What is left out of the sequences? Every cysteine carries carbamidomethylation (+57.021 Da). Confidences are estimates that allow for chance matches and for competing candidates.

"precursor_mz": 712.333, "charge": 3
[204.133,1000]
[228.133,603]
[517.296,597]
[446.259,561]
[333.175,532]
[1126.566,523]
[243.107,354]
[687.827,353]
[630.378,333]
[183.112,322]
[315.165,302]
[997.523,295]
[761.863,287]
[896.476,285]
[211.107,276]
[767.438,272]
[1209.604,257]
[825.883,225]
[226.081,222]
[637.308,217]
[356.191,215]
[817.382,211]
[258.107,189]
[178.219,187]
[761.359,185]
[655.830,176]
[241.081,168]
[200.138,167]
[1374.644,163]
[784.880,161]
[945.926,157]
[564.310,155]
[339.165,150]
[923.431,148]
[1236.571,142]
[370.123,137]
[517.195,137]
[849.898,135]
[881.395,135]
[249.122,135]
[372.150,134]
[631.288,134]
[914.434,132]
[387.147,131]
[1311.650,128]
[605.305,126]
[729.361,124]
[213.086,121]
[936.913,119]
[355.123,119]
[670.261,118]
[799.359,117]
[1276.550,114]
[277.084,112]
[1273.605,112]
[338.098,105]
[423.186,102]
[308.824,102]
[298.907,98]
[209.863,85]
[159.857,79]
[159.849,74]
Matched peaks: {"200.138": "a2", "204.133": "y2", "211.107": "b2-NH3", "228.133": "b2", "243.107": "int. NQ", "249.122": "int. FT", "258.107": "int. QE", "277.084": "int. M(ox)E", "315.165": "y3-H2O", "333.175": "y3", "339.165": "b3-NH3", "356.191": "b3", "372.150": "int. NQE", "387.147": "int. QEE", "446.259": "y4", "517.296": "y5", "605.305": "y11-CH4SO++", "630.378": "y6", "637.308": "y11++", "655.830": "y12-CH4SO++", "687.827": "y12++", "729.361": "y13-CH4SO++", "761.359": "y13++", "761.863": "y13++ 13C", "767.438": "y7", "825.883": "y14++", "881.395": "y15-H2O++", "896.476": "y8", "945.926": "y16-NH3++", "997.523": "y9", "1126.566": "y10", "1209.604": "y11-CH4SO", "1273.605": "y11", "1374.644": "y12"}
ID: INQEEFTM(ox)ETEHIALEGK, almost certain, 99%
Molecular formula: C91H143N23O34S
Monoisotopic mass: 2133.9889 Da
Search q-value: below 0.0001
From protein: UDP-N-acetylmuramoylalanine--D-glutamate ligase (murD, A5FIY1)
Location: 255-272
Stretches of unproven order: I1-N2, G17-K18

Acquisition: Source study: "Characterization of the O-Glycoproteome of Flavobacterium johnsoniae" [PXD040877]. The sample derives from Flavobacterium johnsoniae UW101. Conditions of this sample: strain: UW101; material: soluble fraction; extract: SDS-PAGE gel bands, trypsin digest. Proteins were cut into peptides with trypsin. Spectra were acquired on Orbitrap Fusion Lumos.